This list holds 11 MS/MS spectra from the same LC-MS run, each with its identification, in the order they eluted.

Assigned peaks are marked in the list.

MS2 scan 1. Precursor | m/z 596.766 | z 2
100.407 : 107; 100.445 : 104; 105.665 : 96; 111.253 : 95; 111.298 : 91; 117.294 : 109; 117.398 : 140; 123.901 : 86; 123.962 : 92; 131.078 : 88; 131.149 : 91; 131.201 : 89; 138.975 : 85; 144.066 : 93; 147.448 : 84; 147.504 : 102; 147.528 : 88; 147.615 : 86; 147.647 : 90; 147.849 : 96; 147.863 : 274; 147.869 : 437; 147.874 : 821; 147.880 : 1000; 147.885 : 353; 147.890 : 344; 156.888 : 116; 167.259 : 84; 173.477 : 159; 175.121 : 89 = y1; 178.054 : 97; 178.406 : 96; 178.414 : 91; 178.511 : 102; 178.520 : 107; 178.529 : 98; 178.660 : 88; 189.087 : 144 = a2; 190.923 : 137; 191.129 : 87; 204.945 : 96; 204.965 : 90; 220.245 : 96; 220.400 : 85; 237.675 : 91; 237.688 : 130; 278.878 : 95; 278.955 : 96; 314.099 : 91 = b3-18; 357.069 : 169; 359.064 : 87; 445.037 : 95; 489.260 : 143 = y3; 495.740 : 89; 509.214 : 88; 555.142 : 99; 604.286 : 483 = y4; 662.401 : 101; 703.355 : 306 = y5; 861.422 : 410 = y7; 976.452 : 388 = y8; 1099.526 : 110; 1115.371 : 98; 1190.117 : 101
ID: DTDGTVDWQR
Chance of being right: 99%
Close rivals: none in contention
Modifications: none | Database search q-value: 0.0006

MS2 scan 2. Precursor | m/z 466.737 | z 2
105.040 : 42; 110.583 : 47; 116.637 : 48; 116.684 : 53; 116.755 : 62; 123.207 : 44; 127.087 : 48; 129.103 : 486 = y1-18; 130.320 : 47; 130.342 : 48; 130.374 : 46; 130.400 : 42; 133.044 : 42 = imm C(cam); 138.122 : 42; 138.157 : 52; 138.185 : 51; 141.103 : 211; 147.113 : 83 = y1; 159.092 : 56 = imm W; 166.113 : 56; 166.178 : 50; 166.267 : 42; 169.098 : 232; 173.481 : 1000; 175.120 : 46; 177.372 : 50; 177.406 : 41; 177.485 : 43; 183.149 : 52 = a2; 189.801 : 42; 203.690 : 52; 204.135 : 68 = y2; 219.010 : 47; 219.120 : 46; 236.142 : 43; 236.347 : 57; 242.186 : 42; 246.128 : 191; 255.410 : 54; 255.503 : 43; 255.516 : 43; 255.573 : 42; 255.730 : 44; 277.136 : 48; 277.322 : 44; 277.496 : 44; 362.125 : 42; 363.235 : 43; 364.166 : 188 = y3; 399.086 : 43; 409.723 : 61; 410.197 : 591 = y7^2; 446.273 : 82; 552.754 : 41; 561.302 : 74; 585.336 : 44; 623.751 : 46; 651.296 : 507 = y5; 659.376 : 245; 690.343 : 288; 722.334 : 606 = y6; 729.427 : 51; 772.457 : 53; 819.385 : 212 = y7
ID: IPAWTC[Carbamidomethyl]GK
Chance of being right: 99%
Close rivals: none in contention
Modifications: carbamidomethylation on C6 | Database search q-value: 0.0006

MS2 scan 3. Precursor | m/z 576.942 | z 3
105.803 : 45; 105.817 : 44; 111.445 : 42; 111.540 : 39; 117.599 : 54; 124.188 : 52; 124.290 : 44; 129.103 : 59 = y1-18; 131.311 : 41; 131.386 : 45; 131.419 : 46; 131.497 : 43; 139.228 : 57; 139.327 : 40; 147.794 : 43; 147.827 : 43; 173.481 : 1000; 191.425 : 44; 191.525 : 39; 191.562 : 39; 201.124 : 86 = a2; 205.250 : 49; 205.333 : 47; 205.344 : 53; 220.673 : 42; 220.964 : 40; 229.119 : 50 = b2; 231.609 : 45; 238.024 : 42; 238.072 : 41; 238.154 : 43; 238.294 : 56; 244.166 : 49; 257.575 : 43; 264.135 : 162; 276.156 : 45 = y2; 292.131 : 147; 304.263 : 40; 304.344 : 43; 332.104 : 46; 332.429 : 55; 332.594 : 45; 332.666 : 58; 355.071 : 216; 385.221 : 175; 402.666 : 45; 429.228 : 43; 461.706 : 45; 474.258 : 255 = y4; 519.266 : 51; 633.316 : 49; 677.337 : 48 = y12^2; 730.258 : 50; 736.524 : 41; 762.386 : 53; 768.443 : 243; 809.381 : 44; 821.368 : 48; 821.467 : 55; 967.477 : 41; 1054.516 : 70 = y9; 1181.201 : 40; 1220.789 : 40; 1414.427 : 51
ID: LDM[Oxidation]AEVESHNIPTEK
Chance of being right: 90%
Close rivals: none in contention
Modifications: oxidation on M3 | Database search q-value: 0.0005

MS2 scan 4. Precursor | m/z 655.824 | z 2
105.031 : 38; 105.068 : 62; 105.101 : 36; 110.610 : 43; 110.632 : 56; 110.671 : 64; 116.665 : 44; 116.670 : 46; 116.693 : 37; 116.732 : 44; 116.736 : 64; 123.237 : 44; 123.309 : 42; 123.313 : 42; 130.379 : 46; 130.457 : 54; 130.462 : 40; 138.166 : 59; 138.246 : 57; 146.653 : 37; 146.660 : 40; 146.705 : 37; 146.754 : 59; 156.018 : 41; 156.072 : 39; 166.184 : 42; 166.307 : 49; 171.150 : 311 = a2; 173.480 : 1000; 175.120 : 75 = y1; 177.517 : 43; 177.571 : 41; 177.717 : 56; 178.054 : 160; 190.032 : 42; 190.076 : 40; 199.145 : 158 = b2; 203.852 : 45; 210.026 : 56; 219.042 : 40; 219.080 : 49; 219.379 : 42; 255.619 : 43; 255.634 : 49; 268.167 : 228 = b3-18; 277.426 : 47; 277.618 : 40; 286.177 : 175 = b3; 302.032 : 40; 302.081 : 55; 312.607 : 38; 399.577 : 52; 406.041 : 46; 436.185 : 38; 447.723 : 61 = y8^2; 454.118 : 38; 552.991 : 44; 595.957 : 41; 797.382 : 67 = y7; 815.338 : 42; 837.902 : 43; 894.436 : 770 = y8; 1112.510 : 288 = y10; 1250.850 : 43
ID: VVSMPSSSVFDR
Chance of being right: 90%
Close rivals: none in contention
Modifications: none | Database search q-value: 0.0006

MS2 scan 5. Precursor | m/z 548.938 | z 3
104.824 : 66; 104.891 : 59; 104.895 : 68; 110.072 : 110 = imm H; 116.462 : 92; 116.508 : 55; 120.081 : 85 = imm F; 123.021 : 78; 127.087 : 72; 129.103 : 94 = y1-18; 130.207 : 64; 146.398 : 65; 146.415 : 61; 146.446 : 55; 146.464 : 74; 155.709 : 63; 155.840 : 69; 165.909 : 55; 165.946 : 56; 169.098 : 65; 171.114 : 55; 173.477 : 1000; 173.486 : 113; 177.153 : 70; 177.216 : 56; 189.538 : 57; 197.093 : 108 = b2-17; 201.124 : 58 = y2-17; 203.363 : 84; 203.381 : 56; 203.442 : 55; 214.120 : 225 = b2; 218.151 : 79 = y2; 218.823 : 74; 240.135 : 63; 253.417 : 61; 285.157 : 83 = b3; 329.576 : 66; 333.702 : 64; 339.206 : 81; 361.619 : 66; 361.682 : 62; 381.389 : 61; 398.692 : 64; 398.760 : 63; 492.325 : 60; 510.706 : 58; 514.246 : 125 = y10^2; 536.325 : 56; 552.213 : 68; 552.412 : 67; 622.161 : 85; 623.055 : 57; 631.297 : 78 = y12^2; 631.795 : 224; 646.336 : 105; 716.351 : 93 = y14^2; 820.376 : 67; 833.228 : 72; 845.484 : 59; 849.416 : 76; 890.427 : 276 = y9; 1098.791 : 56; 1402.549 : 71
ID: VNAVSFHANGEETAAK
Chance of being right: 90%
Close rivals: none in contention
Modifications: none | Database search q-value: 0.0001

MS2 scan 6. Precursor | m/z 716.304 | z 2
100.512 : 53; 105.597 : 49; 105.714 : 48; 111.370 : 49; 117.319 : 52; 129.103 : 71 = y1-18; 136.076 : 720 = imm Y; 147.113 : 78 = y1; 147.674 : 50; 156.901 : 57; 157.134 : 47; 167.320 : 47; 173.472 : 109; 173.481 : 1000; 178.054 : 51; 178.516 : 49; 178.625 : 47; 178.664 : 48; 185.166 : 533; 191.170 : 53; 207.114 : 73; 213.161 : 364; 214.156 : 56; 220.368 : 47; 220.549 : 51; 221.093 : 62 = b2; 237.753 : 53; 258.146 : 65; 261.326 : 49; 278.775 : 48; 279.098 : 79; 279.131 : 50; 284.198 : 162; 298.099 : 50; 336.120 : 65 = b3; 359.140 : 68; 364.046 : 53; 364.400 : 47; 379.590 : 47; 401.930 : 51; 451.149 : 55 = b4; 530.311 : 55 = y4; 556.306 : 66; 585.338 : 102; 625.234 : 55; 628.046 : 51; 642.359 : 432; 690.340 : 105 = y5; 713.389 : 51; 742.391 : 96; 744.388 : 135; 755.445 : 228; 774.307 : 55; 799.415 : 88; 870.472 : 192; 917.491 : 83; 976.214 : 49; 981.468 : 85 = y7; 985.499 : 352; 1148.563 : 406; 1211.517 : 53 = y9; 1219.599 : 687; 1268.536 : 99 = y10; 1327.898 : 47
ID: YGDDYQC[Carbamidomethyl]HFVK
Chance of being right: 99%
Close rivals: none in contention
Modifications: carbamidomethylation on C7 | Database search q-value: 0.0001
Probably mixed in: VIAYDDLGPEAIR [z=2] - b2 213.16, b3 284.20, y5 585.34, y6 642.36, y7 755.45, y8 870.47, y9 985.50, y10 1148.56, y11 1219.60

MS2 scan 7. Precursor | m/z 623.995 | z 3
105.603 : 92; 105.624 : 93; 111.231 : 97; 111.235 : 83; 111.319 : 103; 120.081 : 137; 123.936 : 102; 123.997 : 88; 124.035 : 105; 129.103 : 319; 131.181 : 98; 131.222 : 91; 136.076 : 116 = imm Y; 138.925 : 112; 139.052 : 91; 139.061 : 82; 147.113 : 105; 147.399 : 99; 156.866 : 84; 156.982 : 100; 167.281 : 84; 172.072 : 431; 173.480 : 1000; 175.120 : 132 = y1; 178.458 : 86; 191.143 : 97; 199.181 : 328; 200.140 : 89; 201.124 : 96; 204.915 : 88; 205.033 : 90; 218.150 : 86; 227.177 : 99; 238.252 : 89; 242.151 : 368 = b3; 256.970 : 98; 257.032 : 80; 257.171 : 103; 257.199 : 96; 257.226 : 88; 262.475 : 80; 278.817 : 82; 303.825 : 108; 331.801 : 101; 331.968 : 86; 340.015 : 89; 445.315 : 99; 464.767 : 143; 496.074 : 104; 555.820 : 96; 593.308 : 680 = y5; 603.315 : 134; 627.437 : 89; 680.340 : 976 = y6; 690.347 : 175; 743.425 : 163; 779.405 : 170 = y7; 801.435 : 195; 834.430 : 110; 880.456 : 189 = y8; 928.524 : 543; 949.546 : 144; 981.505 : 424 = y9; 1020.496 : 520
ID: AGIAYADKVTTVSPSYAR
Chance of being right: 90%
Close rivals: none in contention
Modifications: none | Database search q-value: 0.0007

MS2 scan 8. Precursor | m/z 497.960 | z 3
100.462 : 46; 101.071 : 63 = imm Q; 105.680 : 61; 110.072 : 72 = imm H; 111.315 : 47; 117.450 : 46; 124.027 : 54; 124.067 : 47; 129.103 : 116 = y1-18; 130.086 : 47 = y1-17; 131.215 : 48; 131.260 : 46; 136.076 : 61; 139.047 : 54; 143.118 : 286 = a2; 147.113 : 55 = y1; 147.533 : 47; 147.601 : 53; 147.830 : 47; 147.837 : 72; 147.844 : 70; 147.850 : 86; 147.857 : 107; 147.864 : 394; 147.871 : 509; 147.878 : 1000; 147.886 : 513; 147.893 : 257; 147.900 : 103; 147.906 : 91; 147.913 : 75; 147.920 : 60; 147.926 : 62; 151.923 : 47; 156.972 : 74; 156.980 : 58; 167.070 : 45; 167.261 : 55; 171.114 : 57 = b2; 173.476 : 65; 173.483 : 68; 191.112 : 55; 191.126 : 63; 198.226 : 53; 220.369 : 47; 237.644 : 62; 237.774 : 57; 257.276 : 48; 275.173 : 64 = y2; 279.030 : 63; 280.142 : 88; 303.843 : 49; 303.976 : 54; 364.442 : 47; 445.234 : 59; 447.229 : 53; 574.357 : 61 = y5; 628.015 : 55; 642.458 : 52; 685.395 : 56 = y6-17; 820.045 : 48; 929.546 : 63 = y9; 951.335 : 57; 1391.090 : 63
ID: AVAAHIAGVQSVIQK
Chance of being right: 90%
Close rivals: none in contention
Modifications: none | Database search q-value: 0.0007

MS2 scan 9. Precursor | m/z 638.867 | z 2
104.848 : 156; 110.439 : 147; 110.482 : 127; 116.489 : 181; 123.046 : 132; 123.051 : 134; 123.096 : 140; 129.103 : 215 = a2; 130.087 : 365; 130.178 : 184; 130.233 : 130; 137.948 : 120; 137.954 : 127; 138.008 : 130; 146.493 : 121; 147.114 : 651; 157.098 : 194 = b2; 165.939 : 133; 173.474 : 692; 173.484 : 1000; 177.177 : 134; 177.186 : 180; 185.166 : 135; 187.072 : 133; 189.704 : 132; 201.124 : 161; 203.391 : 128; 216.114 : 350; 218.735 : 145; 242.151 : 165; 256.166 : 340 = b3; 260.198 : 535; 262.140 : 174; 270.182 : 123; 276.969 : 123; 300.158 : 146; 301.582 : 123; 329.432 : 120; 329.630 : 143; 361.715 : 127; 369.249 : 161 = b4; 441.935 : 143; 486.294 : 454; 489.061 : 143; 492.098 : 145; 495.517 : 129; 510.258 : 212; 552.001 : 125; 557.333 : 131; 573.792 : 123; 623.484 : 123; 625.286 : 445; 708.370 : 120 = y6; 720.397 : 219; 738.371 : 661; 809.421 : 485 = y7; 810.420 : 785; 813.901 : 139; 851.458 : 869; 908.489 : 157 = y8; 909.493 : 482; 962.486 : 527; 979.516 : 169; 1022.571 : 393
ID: VGVLVTGTEVFR
Chance of being right: 90%
Close rivals: none in contention
Modifications: none | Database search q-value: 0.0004

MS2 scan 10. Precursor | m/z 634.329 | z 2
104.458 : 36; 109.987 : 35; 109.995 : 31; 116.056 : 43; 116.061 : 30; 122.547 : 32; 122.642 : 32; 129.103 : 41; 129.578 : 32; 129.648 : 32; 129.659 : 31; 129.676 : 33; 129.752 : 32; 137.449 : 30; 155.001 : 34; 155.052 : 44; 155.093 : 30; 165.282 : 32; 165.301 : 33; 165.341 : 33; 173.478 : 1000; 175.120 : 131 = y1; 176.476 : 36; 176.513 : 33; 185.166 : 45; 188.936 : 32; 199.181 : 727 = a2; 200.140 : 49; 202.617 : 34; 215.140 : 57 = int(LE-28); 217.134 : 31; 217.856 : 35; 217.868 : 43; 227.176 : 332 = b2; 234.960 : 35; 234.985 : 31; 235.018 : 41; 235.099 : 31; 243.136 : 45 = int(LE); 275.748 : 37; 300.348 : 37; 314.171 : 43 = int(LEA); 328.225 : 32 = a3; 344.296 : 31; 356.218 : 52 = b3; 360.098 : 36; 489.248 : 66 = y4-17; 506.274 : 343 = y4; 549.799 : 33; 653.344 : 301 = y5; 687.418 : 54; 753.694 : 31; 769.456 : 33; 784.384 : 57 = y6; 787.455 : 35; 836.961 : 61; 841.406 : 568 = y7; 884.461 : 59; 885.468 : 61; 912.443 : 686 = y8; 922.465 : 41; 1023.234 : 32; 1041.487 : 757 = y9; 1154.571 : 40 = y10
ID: LLEAGMFPFSR
Chance of being right: 99%
Close rivals: none in contention
Modifications: none | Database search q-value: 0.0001

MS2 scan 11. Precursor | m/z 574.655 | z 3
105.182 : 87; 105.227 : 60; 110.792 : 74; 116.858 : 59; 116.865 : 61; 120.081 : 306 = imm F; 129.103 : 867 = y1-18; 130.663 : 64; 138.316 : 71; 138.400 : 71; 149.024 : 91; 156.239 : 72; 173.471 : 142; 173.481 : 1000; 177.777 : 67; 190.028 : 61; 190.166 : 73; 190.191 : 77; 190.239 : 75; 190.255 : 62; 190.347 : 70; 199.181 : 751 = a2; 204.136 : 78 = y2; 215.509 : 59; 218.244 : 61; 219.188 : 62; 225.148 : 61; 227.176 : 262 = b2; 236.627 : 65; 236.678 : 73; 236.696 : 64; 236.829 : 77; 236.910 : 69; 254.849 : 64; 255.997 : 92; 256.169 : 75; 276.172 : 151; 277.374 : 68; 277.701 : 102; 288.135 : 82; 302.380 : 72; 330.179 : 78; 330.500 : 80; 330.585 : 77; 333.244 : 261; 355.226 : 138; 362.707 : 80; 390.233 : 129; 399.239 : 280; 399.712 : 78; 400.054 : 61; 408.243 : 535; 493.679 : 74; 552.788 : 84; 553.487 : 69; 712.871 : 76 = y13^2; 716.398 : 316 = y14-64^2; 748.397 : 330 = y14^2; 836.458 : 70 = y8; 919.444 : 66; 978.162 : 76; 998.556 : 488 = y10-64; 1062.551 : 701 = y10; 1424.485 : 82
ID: LLASFKPEGTTLM[Oxidation]LGK
Chance of being right: 90%
Close rivals: none in contention
Modifications: oxidation on M13 | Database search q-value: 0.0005

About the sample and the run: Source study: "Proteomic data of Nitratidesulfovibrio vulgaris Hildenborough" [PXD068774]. Species: Nitratidesulfovibrio vulgaris str. Hildenborough. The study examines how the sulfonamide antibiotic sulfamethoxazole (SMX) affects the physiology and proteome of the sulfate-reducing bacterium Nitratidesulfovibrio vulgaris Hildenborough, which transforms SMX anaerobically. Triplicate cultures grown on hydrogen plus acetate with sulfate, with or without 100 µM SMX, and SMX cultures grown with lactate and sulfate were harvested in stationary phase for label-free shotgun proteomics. Recorded for this sample: strain: Hildenborough DSM 644; material: whole cell pellet; treatment: no sulfamethoxazole; dose: 0 µM; medium: hydrogen, acetate, sulfate; time: day 31, late stationary phase; extract: tryptic digest of crude extract. Enzyme: trypsin. The instrument was Orbitrap Fusion, and the fragmentation method was HCD.